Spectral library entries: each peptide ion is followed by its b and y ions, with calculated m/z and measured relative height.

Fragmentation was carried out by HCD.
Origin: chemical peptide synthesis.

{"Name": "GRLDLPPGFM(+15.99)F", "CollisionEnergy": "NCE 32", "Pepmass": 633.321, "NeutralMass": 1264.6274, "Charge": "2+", "peaks": [[166.0863, 1000, "y(1)"], [313.1216, 354, "y(2)"], [326.6925, 141, "b(6)^2"], [403.7296, 117, "b(8)^2"], [442.2408, 694, "b(4)"], [477.2638, 177, "b(9)^2"], [550.7815, 102, "b(10)^2"], [555.3250, 767, "b(5)"], [614.2643, 219, "y(5)"], [652.3777, 220, "b(6)"], [711.3171, 419, "y(6)"], [806.4519, 638, "b(8)"], [939.4280, 39, "y(8)"], [953.5203, 675, "b(9)"], [1100.5558, 88, "b(10)"]]}

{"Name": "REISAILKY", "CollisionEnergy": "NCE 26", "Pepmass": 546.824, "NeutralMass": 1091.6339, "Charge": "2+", "peaks": [[182.0812, 36, "y(1)"], [286.1510, 4, "b(2)"], [310.1761, 251, "y(2)"], [335.6978, 21, "b(6)^2"], [392.2398, 20, "b(7)^2"], [399.2350, 5, "b(3)"], [423.2602, 66, "y(3)"], [456.2873, 48, "b(8)^2"], [486.2671, 6, "b(4)"], [536.3442, 8, "y(4)"], [557.3042, 89, "b(5)"], [607.3813, 2, "y(5)"], [670.3882, 450, "b(6)"], [694.4134, 2, "y(6)"], [783.4723, 1000, "b(7)"], [911.5673, 41, "b(8)"], [936.5400, 3, "y(8)"]]}

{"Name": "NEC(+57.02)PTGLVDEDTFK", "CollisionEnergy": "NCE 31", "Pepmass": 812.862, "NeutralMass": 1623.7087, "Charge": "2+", "peaks": [[147.1128, 55, "y(1)"], [244.0928, 438, "b(2)"], [294.1812, 81, "y(2)"], [395.2289, 124, "y(3)"], [404.1234, 565, "b(3)"], [501.1762, 5, "b(4)"], [510.2558, 109, "y(4)"], [562.7772, 3, "y(10)^2"], [611.3035, 161, "y(11)^2"], [639.2985, 208, "y(5)"], [659.2454, 7, "b(6)"], [691.3188, 189, "y(12)^2"], [754.3254, 336, "y(6)"], [772.3294, 13, "b(7)"], [853.3938, 335, "y(7)"], [871.3978, 4, "b(8)"], [966.4778, 111, "y(8)"], [1023.4993, 330, "y(9)"], [1124.5470, 202, "y(10)"], [1221.5997, 1000, "y(11)"], [1381.6304, 93, "y(12)"]]}

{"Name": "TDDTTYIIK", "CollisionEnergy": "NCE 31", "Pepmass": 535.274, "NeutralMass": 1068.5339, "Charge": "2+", "peaks": [[147.1128, 441, "y(1)"], [217.0819, 501, "b(2)"], [260.1969, 435, "y(2)"], [332.1089, 346, "b(3)"], [369.7234, 9, "y(6)^2"], [373.2809, 244, "y(3)"], [433.1565, 77, "b(4)"], [484.7504, 36, "y(8)^2"], [534.2042, 18, "b(5)"], [536.3442, 277, "y(4)"], [637.3920, 417, "y(5)"], [697.2675, 38, "b(6)"], [738.4396, 746, "y(6)"], [810.3516, 42, "b(7)"], [853.4666, 596, "y(7)"], [968.4935, 1000, "y(8)"]]}

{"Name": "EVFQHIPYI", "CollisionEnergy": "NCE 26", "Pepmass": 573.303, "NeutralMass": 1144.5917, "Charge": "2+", "peaks": [[132.1019, 660, "y(1)"], [229.1183, 317, "b(2)"], [295.1652, 387, "y(2)"], [376.1867, 37, "b(3)"], [377.6978, 95, "b(6)^2"], [392.2180, 835, "y(3)"], [426.2242, 162, "b(7)^2"], [459.2476, 114, "y(7)^2"], [504.2453, 36, "b(4)"], [505.3021, 69, "y(4)"], [507.7558, 109, "b(8)^2"], [641.3042, 299, "b(5)"], [642.3610, 90, "y(5)"], [754.3882, 1000, "b(6)"], [770.4196, 76, "y(6)"], [851.4410, 119, "b(7)"], [917.4880, 437, "y(7)"], [1014.5043, 404, "b(8)"]]}

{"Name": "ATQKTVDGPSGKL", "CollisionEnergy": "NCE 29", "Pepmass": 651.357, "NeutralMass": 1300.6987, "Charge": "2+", "peaks": [[132.1019, 14, "y(1)"], [173.0921, 122, "b(2)"], [260.1969, 145, "y(2)"], [301.1506, 92, "b(3)"], [317.2183, 164, "y(3)"], [404.2504, 35, "y(4)"], [429.2456, 115, "b(4)"], [501.3031, 150, "y(5)"], [530.2933, 151, "b(5)"], [558.3246, 1000, "y(6)"], [565.3142, 264, "y(11)^2"], [585.8093, 175, "b(12)^2"], [615.8381, 270, "y(12)^2"], [629.3617, 197, "b(6)"], [673.3515, 350, "y(7)"], [744.3887, 583, "b(7)"], [772.4199, 218, "y(8)"], [801.4101, 80, "b(8)"], [873.4677, 659, "y(9)"], [898.4629, 13, "b(9)"], [985.4949, 139, "b(10)"], [1001.5626, 372, "y(10)"], [1042.5164, 159, "b(11)"], [1129.6212, 101, "y(11)"], [1170.6113, 14, "b(12)"]]}